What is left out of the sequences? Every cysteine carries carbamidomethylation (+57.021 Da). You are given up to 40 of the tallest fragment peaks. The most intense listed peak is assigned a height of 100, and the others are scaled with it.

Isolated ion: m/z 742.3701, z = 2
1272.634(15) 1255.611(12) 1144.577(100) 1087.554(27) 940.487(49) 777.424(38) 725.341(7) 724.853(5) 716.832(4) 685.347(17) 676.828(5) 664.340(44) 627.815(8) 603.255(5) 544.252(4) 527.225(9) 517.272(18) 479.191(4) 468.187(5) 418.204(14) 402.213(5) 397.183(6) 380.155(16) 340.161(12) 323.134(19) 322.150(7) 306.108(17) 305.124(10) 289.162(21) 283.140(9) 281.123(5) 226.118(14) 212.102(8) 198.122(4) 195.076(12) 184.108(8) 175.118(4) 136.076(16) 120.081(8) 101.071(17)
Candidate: NPQGFYLFVEGGR - 99%
Mods: none; Molecular formula: C69H98N18O19; Theoretical neutral mass: 1482.7256 Da; Bonds covered: 11 of 12; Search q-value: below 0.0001; Taxon: Mus musculus; Neutral mass: 1482.726 Da
Peaks accounted for:
101.07  Imm-Q
120.08  Imm-F
136.08  Imm-Y
175.12  y1
184.11  a2
195.08  b2-17
198.12  internal PQ-28
212.10  b2
226.12  internal PQ
283.14  internal PQG
289.16  y3
322.15  b3-18
323.13  b3-17
340.16  b3
380.16  b4-17
397.18  b4
418.20  y4
517.27  y5
527.23  b5-17
544.25  b5
627.82  y11-18^2
664.34  y6
676.83  y12-17^2
685.35  y12^2
777.42  y7
940.49  y8
1087.55  y9
1144.58  y10
1255.61  y11-17
1272.63  y11

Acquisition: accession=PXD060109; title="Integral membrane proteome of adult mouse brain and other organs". Material from Mus musculus was analysed. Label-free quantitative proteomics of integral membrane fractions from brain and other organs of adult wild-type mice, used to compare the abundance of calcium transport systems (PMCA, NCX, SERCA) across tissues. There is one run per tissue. Protease for the digest: trypsin.